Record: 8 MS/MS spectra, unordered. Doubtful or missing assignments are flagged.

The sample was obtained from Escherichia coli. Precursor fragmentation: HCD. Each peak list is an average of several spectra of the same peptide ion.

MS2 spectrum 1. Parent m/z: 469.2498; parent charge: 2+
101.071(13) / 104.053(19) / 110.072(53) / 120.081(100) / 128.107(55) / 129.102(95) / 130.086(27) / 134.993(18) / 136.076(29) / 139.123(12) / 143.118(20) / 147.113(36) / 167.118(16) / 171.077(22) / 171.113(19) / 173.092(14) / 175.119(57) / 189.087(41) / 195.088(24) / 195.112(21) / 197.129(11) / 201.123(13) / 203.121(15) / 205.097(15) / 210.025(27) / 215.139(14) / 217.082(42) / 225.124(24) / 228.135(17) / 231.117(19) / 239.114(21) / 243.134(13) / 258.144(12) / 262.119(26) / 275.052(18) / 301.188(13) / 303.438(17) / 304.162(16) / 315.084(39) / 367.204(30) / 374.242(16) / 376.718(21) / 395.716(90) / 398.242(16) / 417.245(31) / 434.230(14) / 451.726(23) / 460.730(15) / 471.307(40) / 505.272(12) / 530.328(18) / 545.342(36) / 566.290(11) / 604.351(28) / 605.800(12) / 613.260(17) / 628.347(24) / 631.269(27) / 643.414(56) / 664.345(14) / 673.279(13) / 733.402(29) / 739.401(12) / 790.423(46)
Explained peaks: 175.12: y1 +R, 304.16: y2 +E, 417.25: y3 +I, 545.34: y4 +K, 733.40: y6 +GM, 367.20: y6++, 790.42: y7 +G, 395.72: y7++, 205.10: b2 +FG, 262.12: b3 +G, 104.05: immonium M, 120.08: immonium F
Top candidate: FGGMKIER
Confidence: 99%
Not ruled out: n/a

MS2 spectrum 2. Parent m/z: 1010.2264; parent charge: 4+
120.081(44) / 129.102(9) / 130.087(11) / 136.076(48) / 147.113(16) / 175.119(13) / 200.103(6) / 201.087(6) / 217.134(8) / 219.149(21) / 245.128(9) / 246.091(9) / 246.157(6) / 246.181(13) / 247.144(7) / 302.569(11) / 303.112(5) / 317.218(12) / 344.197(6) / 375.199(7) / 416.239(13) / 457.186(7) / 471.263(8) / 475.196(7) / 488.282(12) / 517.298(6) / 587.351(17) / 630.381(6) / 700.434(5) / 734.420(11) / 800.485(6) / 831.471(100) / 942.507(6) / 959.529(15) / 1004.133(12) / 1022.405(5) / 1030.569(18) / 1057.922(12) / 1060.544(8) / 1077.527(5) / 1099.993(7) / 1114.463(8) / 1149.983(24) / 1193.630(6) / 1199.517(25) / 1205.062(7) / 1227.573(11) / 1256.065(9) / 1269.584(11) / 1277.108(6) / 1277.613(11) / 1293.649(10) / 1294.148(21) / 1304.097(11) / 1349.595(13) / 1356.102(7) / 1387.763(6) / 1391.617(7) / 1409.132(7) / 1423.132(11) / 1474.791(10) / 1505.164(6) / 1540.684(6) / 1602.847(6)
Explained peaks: 175.12: y1 +R, 375.20: y3 +AE, 488.28: y4 +L, 587.35: y5 +V, 734.42: y6 +F, 831.47: y7 +P, 416.24: y7++, 959.53: y8 +Q, 1030.57: y9 +A, 1193.63: y10 +Y, 247.14: b2 +FV, 1060.54: b9, 1099.99: b18++, 1205.06: b20++ +PI, 1269.58: b21++ +E, 1349.60: b22++ +C[Carbamidomethyl], 1423.13: b23++ +F, 942.51: y8-NH3, 1277.61: b11-NH3, 219.15: a2, 200.10: int. AQ, 201.09: int. AE, 217.13: int. PF-CO, 245.13: int. PF, 344.20: int. PFV, 120.08: immonium F, 136.08: immonium Y
Top candidate: FVSDLNRLDFSYTC[Carbamidomethyl]DLDHPIEC[Carbamidomethyl]FYAQPFVLAER
Confidence: 90%
Not ruled out: n/a

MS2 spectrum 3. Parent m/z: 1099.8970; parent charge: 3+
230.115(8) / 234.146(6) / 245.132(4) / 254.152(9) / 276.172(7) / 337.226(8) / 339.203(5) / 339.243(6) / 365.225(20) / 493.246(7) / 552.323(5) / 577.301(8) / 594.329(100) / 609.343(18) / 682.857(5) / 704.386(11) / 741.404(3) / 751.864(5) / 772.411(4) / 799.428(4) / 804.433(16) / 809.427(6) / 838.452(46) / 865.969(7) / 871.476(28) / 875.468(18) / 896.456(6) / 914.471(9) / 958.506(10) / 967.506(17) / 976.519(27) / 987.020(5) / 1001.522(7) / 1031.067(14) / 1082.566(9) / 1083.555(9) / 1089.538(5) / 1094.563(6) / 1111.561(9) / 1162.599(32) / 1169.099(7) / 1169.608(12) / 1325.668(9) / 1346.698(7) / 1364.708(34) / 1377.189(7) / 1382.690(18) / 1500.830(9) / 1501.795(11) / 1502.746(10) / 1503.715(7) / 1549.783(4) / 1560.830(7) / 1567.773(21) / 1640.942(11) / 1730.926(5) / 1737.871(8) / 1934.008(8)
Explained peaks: 234.15: y2 +SK, 493.25: y4 +QM, 804.43: y7 +TPI, 875.47: y8 +A, 976.52: y9 +T, 1162.60: y10 +W, 1325.67: y11 +Y, 1382.69: y12 +G, 1567.77: y14 +GQ, 1737.87: y16 +GI, 1934.01: y18 +PV, 967.51: y18++, 276.17: b2 +FK, 1364.71: b11, 682.86: b11++, 1560.83: b13 +PV, 809.43: b14++ +G, 1730.93: b15 +I, 865.97: b15++, 958.51: b17++ +GQ, 987.02: b18++ +G, 1346.70: b24++, 1549.78: y14-H2O, 1502.75: y27-H2O++, 772.41: b13-NH3++, 254.15: int. PVG, 339.20: int. PIQ, 552.32: int. PVGIGQ
Top candidate: FKKPWYQGDTIPVGIGQGYWTATPIQMSK
Confidence: 99%
Not ruled out: n/a

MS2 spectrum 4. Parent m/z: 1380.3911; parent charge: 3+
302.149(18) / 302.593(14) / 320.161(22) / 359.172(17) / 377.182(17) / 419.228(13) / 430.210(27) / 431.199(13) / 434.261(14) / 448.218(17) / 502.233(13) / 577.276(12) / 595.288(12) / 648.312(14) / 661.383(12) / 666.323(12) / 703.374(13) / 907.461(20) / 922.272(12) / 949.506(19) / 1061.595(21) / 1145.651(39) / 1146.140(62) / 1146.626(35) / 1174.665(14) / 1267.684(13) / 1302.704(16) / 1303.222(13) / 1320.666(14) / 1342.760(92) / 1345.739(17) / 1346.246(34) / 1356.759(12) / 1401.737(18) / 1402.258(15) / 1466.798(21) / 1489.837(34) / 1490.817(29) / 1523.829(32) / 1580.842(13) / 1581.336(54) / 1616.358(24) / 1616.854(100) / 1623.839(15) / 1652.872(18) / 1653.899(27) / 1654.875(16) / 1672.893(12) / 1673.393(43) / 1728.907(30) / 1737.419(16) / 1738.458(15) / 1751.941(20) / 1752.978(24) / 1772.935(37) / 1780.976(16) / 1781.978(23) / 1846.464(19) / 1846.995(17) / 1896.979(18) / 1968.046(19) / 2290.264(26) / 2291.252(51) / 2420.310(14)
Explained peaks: 434.26: y4, 661.38: y6 +QV, 1061.60: y10, 1174.67: y11 +L, 1342.76: y13 +PA, 1489.84: y14 +F, 1652.87: y15 +Y, 1780.98: y16 +K, 2290.26: y21, 1145.65: y21++, 1345.74: y25++, 1523.83: y28++ +N[Deamidated]LQ, 1581.34: y29++ +D, 1616.85: y30++ +A, 1673.39: y31++ +L, 1737.42: y32++ +Q, 1772.94: y33++ +A, 1846.46: y34++ +F, 377.18: b3 +FQT, 448.22: b4 +A, 595.29: b5 +F, 666.32: b6 +A, 907.46: b8 +QL, 1896.98: b35++, 1728.91: y32-NH3++, 359.17: b3-H2O, 430.21: b4-H2O, 431.20: b4-NH3, 577.28: b5-H2O, 648.31: b6-H2O, 302.15: int. TAF-H2O, 320.16: int. TAF, 1146.14: y21++ 13C, 1146.63: y21++ 13C2, 1346.25: y25++ 13C, 1490.82: y14 13C, 1653.90: y15 13C, 1654.88: y15 13C2, 1781.98: y16 13C, 1847.00: y34++ 13C, 2291.25: y21 13C
Top candidate: FQTAFAQLADN[Deamidated]LQSALEPILADKYFPALLTGEQVSSLK
Confidence: 95%
Not ruled out: n/a

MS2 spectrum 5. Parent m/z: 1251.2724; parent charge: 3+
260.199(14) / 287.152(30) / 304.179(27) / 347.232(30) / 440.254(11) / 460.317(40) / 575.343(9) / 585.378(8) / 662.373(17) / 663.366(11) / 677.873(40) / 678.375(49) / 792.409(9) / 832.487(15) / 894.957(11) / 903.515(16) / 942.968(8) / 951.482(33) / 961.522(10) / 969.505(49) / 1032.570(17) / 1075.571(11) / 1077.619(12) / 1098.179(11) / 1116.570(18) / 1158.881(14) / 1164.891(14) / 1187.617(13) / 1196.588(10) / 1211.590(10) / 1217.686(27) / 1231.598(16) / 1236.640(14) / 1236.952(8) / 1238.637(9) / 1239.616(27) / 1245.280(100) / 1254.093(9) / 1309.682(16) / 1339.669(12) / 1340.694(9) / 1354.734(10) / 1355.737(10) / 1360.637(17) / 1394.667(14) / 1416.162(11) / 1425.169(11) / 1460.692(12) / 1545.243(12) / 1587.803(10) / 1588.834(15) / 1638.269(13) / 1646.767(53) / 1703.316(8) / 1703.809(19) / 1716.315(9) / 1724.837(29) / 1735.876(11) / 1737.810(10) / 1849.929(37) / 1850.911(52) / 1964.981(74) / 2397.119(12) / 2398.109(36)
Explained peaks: 260.20: y2 +LK, 347.23: y3 +S, 460.32: y4 +L, 575.34: y5 +D, 662.37: y6 +S, 832.49: y8 +GL, 903.52: y9 +A, 1032.57: y10 +E, 1217.69: y12 +GK, 1354.73: y13 +H, 677.87: y13++, 792.41: y15++ +ND, 1545.24: y29++, 1724.84: y32++ +PYV, 304.18: b2 +FR, 663.37: b5 +PYV, 961.52: b9, 1075.57: b10 +N, 1238.64: b11 +Y, 1339.67: b12 +T, 1587.80: b14 +TF, 1849.93: b16 +FD, 2398.11: b21, 1360.64: b24++ +HGK, 1425.17: b25++ +E, 1460.69: b26++ +A, 1646.77: b30++, 1703.32: b31++ +L, 942.97: y18-H2O++, 1716.32: y32-NH3++, 287.15: b2-NH3, 1416.16: b25-H2O++, 1638.27: b30-NH3++, 1737.81: b32-H2O++, 1245.28: prec-H2O+++, 678.38: y13++ 13C, 1340.69: b12 13C, 1355.74: y13 13C, 1703.81: b31++ 13C, 1850.91: b16 13C
Top candidate: FRPYVGAGINYTTFFDN[Deamidated]GFNDHGKEAGLSDLSLK
Confidence: 60%
Not ruled out: FRPYVGAGIN[Deamidated]YTTFFDNGFNDHGKEAGLSDLSLK (confidence 20%); FRPYVGAGINYTTFFDNGFN[Deamidated]DHGKEAGLSDLSLK (confidence 15%)

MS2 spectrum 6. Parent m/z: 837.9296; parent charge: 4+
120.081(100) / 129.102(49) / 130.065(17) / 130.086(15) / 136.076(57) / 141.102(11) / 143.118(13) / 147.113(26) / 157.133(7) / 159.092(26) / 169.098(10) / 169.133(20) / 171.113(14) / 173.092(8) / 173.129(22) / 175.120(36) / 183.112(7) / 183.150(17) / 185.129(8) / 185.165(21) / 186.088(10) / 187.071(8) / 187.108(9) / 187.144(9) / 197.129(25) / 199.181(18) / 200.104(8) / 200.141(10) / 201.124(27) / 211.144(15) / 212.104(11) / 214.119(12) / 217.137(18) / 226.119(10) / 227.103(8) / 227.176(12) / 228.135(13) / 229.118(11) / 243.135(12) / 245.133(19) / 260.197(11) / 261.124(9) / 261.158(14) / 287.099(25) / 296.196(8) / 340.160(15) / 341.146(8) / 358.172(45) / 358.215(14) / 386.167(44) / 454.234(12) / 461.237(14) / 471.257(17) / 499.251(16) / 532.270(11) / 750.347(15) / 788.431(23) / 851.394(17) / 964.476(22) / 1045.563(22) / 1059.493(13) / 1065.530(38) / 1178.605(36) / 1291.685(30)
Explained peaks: 147.11: y1 +K, 261.16: y2 +N, 461.24: y4 +AE, 532.27: y5 +A, 750.35: y7 +SM, 851.39: y8 +T, 964.48: y9 +I, 1065.53: y10 +T, 1178.61: y11 +L, 1291.69: y12 +I, 129.10: y1-H2O, 130.09: y1-NH3, 214.12: int. GGV, 386.17: int. AAEN, 120.08: immonium F
Top candidate: FFHLSQLVAPEM[Oxidation]EKNGGGVILTITSMAAENK
Confidence: 90%
Not ruled out: n/a

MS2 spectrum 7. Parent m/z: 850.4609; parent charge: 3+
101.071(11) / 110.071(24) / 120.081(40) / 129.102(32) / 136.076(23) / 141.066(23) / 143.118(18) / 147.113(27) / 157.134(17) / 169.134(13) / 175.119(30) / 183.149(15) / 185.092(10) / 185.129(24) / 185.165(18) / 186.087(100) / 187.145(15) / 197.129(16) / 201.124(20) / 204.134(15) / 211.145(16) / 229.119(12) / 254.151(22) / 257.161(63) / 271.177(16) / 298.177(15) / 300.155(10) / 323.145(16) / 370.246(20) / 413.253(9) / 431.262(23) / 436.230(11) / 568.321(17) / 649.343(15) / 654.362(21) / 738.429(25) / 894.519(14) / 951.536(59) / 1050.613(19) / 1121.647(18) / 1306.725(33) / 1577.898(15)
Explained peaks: 147.11: y1 +K, 204.13: y2 +G, 431.26: y4 +QV, 568.32: y5 +H, 738.43: y7 +IG, 894.52: y9 +GV, 951.54: y10 +G, 1050.61: y11 +V, 1121.65: y12 +A, 1306.73: y15 +GGA, 186.09: b3 +GGA, 129.10: y1-H2O, 413.25: y4-H2O, 323.15: int. GHQ, 436.23: int. IGHQ, 101.07: immonium Q, 110.07: immonium H
Top candidate: GGAVLTDGSTLGTLGGAAVGGVIGHQVGK
Confidence: 90%
Not ruled out: n/a

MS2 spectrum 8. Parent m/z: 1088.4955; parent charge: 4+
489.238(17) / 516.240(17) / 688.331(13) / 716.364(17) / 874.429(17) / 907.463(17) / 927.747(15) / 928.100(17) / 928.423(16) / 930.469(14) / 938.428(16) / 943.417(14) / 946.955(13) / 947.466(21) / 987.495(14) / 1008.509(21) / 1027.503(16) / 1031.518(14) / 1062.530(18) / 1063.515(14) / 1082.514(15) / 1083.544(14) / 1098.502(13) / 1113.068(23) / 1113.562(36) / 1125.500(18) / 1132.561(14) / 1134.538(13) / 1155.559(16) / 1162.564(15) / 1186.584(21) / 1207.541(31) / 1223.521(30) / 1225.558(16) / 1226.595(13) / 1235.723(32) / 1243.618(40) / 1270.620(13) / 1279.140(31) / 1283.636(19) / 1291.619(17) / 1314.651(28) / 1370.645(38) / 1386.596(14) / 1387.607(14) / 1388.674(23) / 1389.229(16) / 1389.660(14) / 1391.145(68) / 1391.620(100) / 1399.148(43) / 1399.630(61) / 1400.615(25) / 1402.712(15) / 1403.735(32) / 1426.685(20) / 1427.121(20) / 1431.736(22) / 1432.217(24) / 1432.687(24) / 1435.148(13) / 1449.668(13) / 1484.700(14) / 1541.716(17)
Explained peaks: 874.43: y8, 987.50: y9 +I, 1449.67: y13, 1125.50: y21++, 1391.15: y26++, 927.75: y26+++, 1426.69: y27++ +A, 1223.52: b10, 1386.60: b11 +Y, 1432.69: y13-NH3, 1387.61: b11 13C
Top candidate: FFHMM[Oxidation]LDEGVYLAPSAFEAGFMSVAHSMEDINNTIDAAR
Confidence: 30%
Not ruled out: FFHM[Oxidation]MLDEGVYLAPSAFEAGFMSVAHSMEDINNTIDAAR (confidence 25%)